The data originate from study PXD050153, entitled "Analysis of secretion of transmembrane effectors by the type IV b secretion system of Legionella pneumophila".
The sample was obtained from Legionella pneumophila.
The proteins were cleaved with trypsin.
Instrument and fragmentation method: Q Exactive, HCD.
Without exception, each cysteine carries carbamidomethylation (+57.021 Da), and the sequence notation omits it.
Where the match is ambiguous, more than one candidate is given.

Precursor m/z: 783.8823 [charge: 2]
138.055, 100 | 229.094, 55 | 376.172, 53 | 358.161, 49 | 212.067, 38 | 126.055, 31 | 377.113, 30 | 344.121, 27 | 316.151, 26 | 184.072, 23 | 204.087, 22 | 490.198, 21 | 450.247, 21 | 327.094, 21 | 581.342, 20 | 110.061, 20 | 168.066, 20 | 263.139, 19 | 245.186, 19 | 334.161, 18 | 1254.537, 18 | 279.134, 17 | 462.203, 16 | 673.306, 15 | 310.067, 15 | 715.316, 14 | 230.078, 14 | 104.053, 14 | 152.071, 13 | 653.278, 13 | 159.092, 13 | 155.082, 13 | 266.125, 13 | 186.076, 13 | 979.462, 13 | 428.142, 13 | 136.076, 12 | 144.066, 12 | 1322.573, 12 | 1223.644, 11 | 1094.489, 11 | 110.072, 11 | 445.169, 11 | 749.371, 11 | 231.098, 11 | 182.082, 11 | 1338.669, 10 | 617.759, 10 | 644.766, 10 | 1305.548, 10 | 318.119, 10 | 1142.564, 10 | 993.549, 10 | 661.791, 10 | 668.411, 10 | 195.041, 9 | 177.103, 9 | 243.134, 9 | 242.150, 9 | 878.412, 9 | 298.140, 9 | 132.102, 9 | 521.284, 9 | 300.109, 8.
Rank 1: NNDTENNALHQAIL
How sure: secure, 99%
Molecular formula: C64H103N21O25; Calculated mass: 1565.7434 Da; Error: +4.2 ppm; Matched intensity: 29%; Bonds covered: 7 of 13; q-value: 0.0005; Protein match: LPS-assembly protein LptD (lptD, Q5ZYR4); Protein positions: 727-740; Precursor neutral mass: 1565.750 Da; Specificity: one end was not made by the enzyme
Annotated peaks:
138.055, 100 "unknown" | 229.094, 55 "b2" | 376.172, 53 "unknown" | 358.161, 49 "unknown" | 212.067, 38 "b2-NH3" | 126.055, 31 "unknown" | 377.113, 30 "unknown" | 344.121, 27 "b3" | 316.151, 26 "unknown" | 184.072, 23 "unknown" | 204.087, 22 "unknown" | 490.198, 21 "unknown" | 450.247, 21 "internal ALHQ" | 327.094, 21 "b3-NH3" | 581.342, 20 "y5" | 110.061, 20 "unknown" | 168.066, 20 "unknown" | 263.139, 19 "unknown" | 245.186, 19 "y2" | 334.161, 18 "unknown" | 1254.537, 18 "unknown" | 279.134, 17 "unknown" | 462.203, 16 "unknown" | 673.306, 15 "unknown" | 310.067, 15 "unknown" | 715.316, 14 "unknown" | 230.078, 14 "unknown" | 104.053, 14 "unknown" | 152.071, 13 "unknown" | 653.278, 13 "b12-NH3^2+" | 159.092, 13 "unknown" | 155.082, 13 "unknown" | 266.125, 13 "unknown" | 186.076, 13 "unknown" | 979.462, 13 "unknown" | 428.142, 13 "b4-NH3" | 136.076, 12 "unknown" | 144.066, 12 "unknown" | 1322.573, 12 "b12" | 1223.644, 11 "y11" | 1094.489, 11 "unknown" | 110.072, 11 "immonium H" | 445.169, 11 "b4" | 749.371, 11 "unknown" | 231.098, 11 "unknown" | 182.082, 11 "unknown" | 1338.669, 10 "y12" | 617.759, 10 "b11-NH3^2+" | 644.766, 10 "unknown" | 1305.548, 10 "b12-NH3" | 318.119, 10 "unknown" | 1142.564, 10 "unknown" | 993.549, 10 "y9" | 661.791, 10 "b12^2+" | 668.411, 10 "unknown" | 195.041, 9 "unknown" | 177.103, 9 "unknown" | 243.134, 9 "unknown" | 242.150, 9 "unknown" | 878.412, 9 "unknown" | 298.140, 9 "unknown" | 132.102, 9 "y1" | 521.284, 9 "unknown" | 300.109, 8 "unknown".